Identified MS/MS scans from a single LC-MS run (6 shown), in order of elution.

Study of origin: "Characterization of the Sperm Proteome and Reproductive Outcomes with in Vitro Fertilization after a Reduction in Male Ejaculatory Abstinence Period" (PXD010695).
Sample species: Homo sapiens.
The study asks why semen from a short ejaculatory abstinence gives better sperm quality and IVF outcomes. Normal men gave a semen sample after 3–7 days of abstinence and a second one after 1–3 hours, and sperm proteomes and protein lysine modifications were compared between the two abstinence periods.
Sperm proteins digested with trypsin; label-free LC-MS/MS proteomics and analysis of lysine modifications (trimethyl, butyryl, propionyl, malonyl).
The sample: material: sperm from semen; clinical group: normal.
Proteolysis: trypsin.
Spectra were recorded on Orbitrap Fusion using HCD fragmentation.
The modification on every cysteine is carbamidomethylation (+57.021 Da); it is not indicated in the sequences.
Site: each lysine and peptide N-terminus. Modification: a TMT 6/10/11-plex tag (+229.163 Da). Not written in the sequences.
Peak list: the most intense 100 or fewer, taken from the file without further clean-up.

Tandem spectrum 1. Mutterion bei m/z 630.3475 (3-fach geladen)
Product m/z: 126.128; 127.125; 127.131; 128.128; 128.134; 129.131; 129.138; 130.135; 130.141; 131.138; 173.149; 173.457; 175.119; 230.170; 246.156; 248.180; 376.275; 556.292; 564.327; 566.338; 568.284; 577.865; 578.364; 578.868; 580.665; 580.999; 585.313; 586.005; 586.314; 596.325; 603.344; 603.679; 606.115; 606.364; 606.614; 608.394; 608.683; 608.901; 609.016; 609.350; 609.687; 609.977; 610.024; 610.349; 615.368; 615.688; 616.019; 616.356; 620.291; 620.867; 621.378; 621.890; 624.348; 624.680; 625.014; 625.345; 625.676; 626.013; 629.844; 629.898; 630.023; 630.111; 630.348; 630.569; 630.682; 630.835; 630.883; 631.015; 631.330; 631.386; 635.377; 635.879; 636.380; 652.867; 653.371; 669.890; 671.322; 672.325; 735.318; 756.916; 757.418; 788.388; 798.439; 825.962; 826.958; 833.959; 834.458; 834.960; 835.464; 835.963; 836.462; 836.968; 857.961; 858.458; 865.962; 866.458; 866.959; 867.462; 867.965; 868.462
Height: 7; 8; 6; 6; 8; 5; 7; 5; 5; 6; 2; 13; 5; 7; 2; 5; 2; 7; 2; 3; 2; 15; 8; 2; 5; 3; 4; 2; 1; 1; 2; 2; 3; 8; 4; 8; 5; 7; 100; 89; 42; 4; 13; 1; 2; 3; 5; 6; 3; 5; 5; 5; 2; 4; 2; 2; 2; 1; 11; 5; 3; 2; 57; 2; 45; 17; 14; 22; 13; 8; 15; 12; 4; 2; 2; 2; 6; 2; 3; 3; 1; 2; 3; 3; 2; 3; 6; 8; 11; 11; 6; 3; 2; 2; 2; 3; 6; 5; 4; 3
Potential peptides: {"M(+15.99)QN(+0.98)DVKLPQGQR": 0.98}
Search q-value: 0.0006
Fragment matches: prec-CH4SO^3 (609.016), prec-CH4SO^3 13C (609.350), prec^3 (630.348), prec^3 13C (630.682), prec-CH4SO^3 13C2 (609.687), prec^3 13C2 (631.015), y9^2 (635.377), y8^2 (577.865), prec-CH4SO^3 13C3 (610.024), y9^2 13C (635.879), y8^2 13C (578.364), reporter ion (128.134), reporter ion (127.125), b3-CH4SO (556.292), tag ion (230.170), reporter ion (126.128), reporter ion (129.138), reporter ion (127.131), reporter ion (128.128), b4-CH4SO (671.322), reporter ion (131.138), reporter ion (130.141), reporter ion (130.135), reporter ion (129.131), y1 (175.119), y9^2 13C2 (636.380), prec-H2O^3 13C (624.680), y5 (585.313), b4 (735.318), y11^2 (756.916), b3 (620.291), prec-H2O^3 13C3 (625.345), b4-CH4SO 13C (672.325), y8^2 13C2 (578.868), prec-H2O^3 13C2 (625.014), prec-H2O^3 (624.348), y5-NH3 (568.284), b11^2 (857.961), b11^2 13C (858.458), b7^2 (652.867), b7^2 13C (653.371), y5 13C (586.314), y11^2 13C (757.418), b6^2 (596.325)

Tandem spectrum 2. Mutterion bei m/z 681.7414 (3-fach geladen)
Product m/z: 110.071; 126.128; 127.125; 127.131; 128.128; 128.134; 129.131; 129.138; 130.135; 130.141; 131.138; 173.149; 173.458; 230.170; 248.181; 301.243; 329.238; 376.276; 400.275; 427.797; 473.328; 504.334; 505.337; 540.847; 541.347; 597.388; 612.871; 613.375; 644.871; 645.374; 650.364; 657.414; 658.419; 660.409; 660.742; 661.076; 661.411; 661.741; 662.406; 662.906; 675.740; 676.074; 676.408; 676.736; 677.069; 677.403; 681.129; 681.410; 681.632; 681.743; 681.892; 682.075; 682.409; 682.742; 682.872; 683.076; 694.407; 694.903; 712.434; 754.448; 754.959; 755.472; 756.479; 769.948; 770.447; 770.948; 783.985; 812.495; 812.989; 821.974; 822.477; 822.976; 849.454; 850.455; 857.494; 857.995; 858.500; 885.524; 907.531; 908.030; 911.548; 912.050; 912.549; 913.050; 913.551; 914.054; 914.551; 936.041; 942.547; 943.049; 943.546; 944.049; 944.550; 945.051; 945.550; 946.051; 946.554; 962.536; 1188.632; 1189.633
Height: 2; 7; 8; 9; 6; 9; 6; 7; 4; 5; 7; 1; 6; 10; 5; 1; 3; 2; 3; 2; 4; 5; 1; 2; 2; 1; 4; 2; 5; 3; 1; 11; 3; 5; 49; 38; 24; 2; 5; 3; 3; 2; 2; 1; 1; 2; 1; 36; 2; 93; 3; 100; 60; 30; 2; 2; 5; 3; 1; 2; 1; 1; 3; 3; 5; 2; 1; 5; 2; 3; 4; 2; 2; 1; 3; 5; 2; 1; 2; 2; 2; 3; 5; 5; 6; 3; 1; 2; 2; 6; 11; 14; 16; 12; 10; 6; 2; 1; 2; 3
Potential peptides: {"VAPKPELTEDQK as its M+1 isotope": 0.99}
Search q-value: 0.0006
Fragment matches: prec^3 13C2 (682.075), prec^3 13C (681.743), prec^3 13C3 (682.409), prec^3 (681.410), tag ion (230.170), reporter ion (127.131), reporter ion (128.134), reporter ion (127.125), reporter ion (126.128), reporter ion (129.138), reporter ion (131.138), reporter ion (128.128), reporter ion (129.131), reporter ion (130.141), b10^2 13C (770.447), y11^2 13C (857.995), y2 (504.334), y10^2 13C (822.477), reporter ion (130.135), y10^2 (821.974), prec-NH3^3 (675.740), b1 (329.238), b10^2 (769.948), b2 (400.275), y11^2 (857.494), y8 13C (1189.633), y11^2 13C2 (858.500), y5 (849.454), y10^2 13C2 (822.976), y8 (1188.632), prec-NH3^3 13C (676.074), b10^2 13C2 (770.948), prec-NH3^3 13C2 (676.408), y1 (376.276), b6^2 13C (541.347), b6^2 (540.847), b4^2 (427.797), prec-NH3^3 13C3 (676.736), b9^2 (712.434), b7^2 (597.388), y5 13C (850.455), y2 13C (505.337), a1 (301.243), y6 (962.536)

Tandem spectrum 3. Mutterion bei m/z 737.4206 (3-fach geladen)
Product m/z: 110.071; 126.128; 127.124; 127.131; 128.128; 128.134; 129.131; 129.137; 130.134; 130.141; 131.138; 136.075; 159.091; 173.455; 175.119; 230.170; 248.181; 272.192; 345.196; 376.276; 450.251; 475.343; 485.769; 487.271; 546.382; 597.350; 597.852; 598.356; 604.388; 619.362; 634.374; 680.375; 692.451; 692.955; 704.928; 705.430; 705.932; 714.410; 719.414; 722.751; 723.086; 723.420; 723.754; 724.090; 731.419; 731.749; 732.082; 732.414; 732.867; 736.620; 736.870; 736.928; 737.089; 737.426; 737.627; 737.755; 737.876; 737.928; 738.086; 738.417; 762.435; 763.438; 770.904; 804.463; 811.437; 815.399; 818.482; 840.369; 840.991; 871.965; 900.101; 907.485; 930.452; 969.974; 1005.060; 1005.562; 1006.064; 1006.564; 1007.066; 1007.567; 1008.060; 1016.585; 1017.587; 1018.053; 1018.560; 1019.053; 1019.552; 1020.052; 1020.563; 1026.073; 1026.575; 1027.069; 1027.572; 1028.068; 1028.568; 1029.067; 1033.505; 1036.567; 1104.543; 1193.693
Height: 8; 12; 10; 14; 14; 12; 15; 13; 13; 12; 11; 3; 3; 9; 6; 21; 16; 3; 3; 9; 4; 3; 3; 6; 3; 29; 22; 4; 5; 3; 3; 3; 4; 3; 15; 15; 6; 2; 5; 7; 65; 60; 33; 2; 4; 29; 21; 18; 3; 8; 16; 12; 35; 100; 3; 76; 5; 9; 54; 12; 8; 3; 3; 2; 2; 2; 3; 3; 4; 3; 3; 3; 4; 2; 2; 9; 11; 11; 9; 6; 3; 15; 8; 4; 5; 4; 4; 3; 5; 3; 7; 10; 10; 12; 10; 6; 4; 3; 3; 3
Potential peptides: {"YKQSLDPTVDEVK as its M+1 isotope": 0.90}
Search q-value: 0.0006
Fragment matches: b6^2 (597.350), prec-NH3^3 13C (731.749), b6^2 13C (597.852), prec-NH3^3 13C2 (732.082), tag ion (230.170), prec-NH3^3 13C3 (732.414), reporter ion (129.131), y7 (1016.585), reporter ion (127.131), reporter ion (128.128), reporter ion (130.134), reporter ion (129.137), reporter ion (130.141), reporter ion (128.134), reporter ion (126.128), reporter ion (131.138), reporter ion (127.124), y1 (376.276), y7 13C (1017.587), y4 (719.414), y3 (604.388), b6^2 13C2 (598.356), prec-NH3^3 (731.419), b6 (1193.693), imm Y (136.075), y2 (475.343), y5 (818.482)

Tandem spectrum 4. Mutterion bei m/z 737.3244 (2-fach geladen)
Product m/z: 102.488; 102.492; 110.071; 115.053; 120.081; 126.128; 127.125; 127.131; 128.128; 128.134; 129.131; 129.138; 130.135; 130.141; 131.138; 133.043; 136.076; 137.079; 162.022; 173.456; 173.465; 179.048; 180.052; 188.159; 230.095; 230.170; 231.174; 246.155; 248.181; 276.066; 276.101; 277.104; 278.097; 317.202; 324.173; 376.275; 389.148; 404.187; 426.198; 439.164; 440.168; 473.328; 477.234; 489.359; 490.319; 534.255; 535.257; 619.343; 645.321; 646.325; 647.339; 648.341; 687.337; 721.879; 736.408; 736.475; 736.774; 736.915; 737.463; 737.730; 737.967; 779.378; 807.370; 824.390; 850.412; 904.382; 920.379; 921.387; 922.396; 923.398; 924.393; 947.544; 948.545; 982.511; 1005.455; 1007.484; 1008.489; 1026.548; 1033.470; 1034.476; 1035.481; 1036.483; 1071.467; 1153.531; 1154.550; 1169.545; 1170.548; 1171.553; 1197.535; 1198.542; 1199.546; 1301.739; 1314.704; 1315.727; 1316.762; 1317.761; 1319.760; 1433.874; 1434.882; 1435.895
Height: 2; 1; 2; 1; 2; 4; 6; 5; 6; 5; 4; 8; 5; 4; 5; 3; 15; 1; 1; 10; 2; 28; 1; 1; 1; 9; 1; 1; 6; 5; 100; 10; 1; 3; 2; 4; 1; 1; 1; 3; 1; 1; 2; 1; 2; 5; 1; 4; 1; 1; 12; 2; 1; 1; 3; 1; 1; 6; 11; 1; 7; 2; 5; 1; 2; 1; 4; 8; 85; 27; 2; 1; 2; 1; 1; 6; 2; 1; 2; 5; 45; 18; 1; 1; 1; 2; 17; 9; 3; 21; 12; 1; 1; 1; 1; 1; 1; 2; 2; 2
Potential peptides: {"SCGLCDLYPC": 0.99}
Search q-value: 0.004
Fragment matches: y2 (276.101), b6 (922.396), b7 (1035.481), y1 (179.048), b6 13C (923.398), b8 (1198.542), b7 13C (1036.483), a8 (1170.548), imm Y (136.076), b8 13C (1199.546), b4 (647.339), y2 13C (277.104), tag ion (230.170), a8 13C (1171.553), reporter ion (129.138), reporter ion (127.125), a7 (1007.484), reporter ion (128.128), reporter ion (130.135), b3 (534.255), reporter ion (131.138), internal-CD (276.066), reporter ion (127.131), b5 (807.370), reporter ion (128.134), reporter ion (129.131), reporter ion (130.141), a4 (619.343), reporter ion (126.128), imm C(cam) (133.043), y3 (439.164), b1 (317.202), a7 13C (1008.489), b4 13C (648.341), b2 (477.234), a5 (779.378), tag ion 13C (231.174), y1 13C (180.052), b3 13C (535.257), y3 13C (440.168), b6-H2O (904.382), imm Y 13C (137.079), internal-LCD (389.148)

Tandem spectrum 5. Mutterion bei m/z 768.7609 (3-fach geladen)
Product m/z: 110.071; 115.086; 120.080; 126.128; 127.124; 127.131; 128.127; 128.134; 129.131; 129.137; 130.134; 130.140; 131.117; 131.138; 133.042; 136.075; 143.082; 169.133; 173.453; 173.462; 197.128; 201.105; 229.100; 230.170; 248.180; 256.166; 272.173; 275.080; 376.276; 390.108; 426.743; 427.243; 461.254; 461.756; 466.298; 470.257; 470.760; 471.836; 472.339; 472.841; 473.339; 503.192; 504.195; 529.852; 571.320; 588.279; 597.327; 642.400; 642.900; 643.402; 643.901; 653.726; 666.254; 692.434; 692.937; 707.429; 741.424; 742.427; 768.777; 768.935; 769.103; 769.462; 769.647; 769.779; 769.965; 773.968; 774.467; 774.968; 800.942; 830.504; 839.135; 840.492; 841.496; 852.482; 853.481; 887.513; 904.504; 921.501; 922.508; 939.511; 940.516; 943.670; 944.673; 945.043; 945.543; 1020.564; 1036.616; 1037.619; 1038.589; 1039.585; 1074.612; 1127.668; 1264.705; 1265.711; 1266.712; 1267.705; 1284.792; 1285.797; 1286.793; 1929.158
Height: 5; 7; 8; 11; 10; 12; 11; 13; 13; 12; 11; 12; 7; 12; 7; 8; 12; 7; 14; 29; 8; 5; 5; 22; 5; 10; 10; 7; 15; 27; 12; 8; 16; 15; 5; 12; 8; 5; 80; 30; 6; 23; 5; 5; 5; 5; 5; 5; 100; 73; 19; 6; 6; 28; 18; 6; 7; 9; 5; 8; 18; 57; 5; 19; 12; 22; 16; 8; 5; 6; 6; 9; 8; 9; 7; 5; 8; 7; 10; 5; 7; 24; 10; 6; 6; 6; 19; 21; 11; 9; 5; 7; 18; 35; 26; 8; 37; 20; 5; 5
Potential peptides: {"HVGTLDSVPMPVVGILGEPR as its M+2 isotope": 0.90}
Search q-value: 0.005
Fragment matches: y12 13C (1265.711), y12 13C2 (1266.712), tag ion (230.170), y10 13C (1037.619), y10 (1036.616), y12 (1264.705), b7-H2O^2 (461.254), b7-H2O^2 13C (461.756), reporter ion (129.131), reporter ion (128.134), reporter ion (130.140), reporter ion (131.138), reporter ion (127.131), reporter ion (129.137), b7^2 (470.257), b6^2 (426.743), reporter ion (128.127), b8 (1038.589), reporter ion (130.134), reporter ion (126.128), reporter ion (127.124), y2 (272.173), b7-H2O 13C (922.508), b8 13C (1039.585), y7 13C (742.427), b6 (852.482), y8 (840.492), b6^2 13C (427.243), y12 13C3 (1267.705), y8 13C (841.496), b7^2 13C (470.760), y7 (741.424), b6 13C (853.481), b7-H2O (921.501), b7 13C (940.516), b8-H2O (1020.564), y5 (571.320), imm H (110.071), b7 (939.511), b2 (466.298), b14-H2O^2 (800.942)

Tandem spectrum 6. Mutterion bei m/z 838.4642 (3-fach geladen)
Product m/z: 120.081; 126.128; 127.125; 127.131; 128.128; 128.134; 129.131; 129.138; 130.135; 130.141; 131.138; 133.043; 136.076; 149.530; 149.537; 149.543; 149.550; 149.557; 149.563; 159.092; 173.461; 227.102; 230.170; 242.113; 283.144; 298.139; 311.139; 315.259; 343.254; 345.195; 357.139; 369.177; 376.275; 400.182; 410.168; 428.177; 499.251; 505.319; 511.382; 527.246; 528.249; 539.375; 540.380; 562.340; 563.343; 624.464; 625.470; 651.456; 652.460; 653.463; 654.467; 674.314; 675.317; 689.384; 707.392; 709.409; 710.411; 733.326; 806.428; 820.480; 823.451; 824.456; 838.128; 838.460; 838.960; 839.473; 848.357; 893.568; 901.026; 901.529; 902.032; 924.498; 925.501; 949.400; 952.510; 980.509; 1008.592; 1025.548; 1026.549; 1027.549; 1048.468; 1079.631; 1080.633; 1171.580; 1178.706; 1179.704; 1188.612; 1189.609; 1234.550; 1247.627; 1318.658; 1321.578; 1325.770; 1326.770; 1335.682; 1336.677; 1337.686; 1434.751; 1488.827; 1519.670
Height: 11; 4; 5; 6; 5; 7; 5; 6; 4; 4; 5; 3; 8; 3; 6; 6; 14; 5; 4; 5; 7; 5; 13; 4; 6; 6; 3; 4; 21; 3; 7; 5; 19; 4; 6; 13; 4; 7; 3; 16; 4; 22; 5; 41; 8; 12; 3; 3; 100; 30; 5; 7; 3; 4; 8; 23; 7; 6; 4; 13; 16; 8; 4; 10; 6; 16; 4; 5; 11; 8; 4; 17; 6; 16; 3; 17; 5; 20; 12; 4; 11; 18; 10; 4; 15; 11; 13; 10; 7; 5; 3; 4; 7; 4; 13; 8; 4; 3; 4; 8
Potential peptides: {"LPVIPGSN(+0.98)AVFYTTNFGEK": 0.99}
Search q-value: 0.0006
Fragment matches: b4 (652.460), y3 (562.340), b4 13C (653.463), y4 (709.409), b3 (539.375), b1 (343.254), y7 (1025.548), y1 (376.275), b9 (1079.631), y6 (924.498), internal-PGSN(+0.98)AV (527.246), y5 (823.451), b10 (1178.706), tag ion (230.170), y8 (1188.612), y9 (1335.682), internal-PGSN(+0.98)A (428.177), a4 (624.464), y7 13C (1026.549), b10 13C (1179.704), imm F (120.081), prec^3 (838.460), b9 13C (1080.633), y8 13C (1189.609), y3 13C (563.343), y9 13C (1336.677), y5 13C (824.456), imm Y (136.076), reporter ion (128.134), y2 (505.319), internal-PGSN(+0.98) (357.139), b11 (1325.770), y4 13C (710.411), reporter ion (129.138), y6 13C (925.501), internal-FY-CO (283.144), reporter ion (127.131), b4 13C2 (654.467), b7 (893.568), reporter ion (127.125), reporter ion (129.131), reporter ion (128.128), b8 (1008.592), b3 13C (540.380), reporter ion (131.138), y8-NH3 (1171.580), reporter ion (126.128), internal-PGSN(+0.98)AV 13C (528.249), reporter ion (130.141), a1 (315.259), y9 13C2 (1337.686), b11 13C (1326.770), y7 13C2 (1027.549), internal-PGS (242.113), reporter ion (130.135), y5-NH3 (806.428), b12 (1488.827), internal-FY (311.139), a3 (511.382), y10 (1434.751), y9-NH3 (1318.658), a4 13C (625.470)